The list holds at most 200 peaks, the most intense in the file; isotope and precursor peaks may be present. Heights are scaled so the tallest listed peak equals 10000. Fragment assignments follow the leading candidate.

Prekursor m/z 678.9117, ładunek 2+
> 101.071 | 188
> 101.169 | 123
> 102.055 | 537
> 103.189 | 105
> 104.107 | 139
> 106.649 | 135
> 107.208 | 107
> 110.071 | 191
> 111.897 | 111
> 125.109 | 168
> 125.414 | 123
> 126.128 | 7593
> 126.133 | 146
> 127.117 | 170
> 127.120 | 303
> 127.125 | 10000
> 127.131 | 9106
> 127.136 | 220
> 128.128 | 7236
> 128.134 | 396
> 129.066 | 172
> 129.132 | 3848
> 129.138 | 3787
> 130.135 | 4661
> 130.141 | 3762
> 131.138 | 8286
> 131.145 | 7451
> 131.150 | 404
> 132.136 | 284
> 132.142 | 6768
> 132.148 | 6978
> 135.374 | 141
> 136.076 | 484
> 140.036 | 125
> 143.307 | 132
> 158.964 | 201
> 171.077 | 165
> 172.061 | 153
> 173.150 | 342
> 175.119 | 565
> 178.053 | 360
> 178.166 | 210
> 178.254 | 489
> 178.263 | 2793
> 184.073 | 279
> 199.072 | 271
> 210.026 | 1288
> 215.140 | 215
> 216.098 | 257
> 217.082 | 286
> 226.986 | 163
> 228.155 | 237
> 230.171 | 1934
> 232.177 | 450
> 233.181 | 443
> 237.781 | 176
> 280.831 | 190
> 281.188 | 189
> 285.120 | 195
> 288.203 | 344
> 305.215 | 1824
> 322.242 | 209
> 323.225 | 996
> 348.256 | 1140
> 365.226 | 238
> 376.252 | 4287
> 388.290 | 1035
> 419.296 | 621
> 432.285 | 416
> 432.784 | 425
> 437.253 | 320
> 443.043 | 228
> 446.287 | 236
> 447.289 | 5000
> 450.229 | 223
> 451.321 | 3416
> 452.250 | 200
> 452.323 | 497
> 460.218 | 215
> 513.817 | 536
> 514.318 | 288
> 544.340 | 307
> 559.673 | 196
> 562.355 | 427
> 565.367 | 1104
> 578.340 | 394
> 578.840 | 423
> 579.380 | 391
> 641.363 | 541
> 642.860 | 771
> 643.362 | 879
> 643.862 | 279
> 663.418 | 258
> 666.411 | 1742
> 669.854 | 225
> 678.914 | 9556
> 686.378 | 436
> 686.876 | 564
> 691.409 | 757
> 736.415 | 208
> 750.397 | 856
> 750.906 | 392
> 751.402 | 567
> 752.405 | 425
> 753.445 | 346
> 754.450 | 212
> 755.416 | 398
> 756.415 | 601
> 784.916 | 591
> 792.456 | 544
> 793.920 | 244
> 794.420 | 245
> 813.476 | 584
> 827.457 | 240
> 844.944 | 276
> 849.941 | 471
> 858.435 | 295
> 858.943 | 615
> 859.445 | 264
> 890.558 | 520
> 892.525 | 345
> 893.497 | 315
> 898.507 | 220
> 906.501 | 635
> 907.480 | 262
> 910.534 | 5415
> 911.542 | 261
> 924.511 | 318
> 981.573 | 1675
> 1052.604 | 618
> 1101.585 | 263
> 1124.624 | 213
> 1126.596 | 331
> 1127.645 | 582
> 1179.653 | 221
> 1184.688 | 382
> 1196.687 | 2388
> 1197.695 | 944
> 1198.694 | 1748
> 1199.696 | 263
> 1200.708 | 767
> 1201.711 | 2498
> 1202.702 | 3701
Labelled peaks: 451.32 is y1 +K[TMTpro], 565.37 is y2 +N, 666.41 is y3 +T, 813.48 is y4 +F, 910.53 is y5 +P, 981.57 is y6 +A, 376.25 is b1 +[TMTpro]-A, 447.29 is b2 +A, 544.34 is b3 +P, 691.41 is b4 +F, 792.46 is b5 +T, 906.50 is b6 +N, 892.53 is y5-H2O, 893.50 is y5-NH3, 348.26 is a1, 419.30 is a2, 663.42 is a4, 678.91 is parent++, 460.22 is int. PFTN, 305.22 is whole tag, 126.13 is reporter, 126.13 is reporter, 127.12 is reporter, 127.13 is reporter, 127.13 is reporter, 127.14 is reporter, 128.13 is reporter, 128.13 is reporter, 129.13 is reporter, 129.14 is reporter, 130.14 is reporter, 130.14 is reporter, 131.14 is reporter, 131.15 is reporter, 131.15 is reporter, 132.14 is reporter, 132.14 is reporter, 132.15 is reporter, 452.32 is y1 M+1, 911.54 is y5 M+1
Candidate sequences:
  [TMTpro]-AAPFTNK[TMTpro] - 0.99
Modifications: a TMTpro tag on the N-terminus and a TMTpro tag on K7; Error: +2.2 ppm; Explained intensity: 71%; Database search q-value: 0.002; Source protein: Coenzyme Q-binding protein COQ10 homolog B, mitochondrial (Coq10a, E9Q3H6); Protein positions: 79-85; Neutral mass: 1355.809 Da; Cleavage: one end was not made by the enzyme; Stretches of unproven order: none

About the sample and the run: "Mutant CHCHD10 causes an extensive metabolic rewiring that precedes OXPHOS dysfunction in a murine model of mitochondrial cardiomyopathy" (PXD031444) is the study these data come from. Species: Mus musculus. Sample details: material: heart. The digestion used trypsin. Fragmentation: HCD; instrument: Orbitrap Fusion Lumos.